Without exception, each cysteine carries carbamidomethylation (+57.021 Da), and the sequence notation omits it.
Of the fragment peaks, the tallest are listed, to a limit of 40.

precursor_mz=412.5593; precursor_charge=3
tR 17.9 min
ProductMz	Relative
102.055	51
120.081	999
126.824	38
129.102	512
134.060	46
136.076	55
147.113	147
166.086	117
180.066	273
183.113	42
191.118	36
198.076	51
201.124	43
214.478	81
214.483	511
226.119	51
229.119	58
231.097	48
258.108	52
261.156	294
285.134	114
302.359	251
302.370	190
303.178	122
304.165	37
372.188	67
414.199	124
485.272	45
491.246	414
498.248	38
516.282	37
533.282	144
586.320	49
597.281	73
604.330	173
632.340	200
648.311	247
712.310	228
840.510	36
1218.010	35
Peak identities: E immonium at 102.055, F immonium at 120.081, y1-H2O at 129.102, y1 at 147.113, GEA internal at 258.108, y2 at 261.156, y3-H2O at 372.188, b5 at 485.272, y4 at 491.246, y5-H2O at 586.320, y5 at 604.330, b6 at 632.340
Candidates, best first:
1. VKGEAFLTENK 0.99
PTMs: none
Molecular formula: C55H90N14O18
Matched intensity: 49%
Observed mass: 1234.656 Da
Stretches of unproven order: V1-A5, T8-E9

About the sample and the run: Sample species: Legionella pneumophila. Proteins were cut into peptides with trypsin. Data were collected with HCD fragmentation on Q Exactive.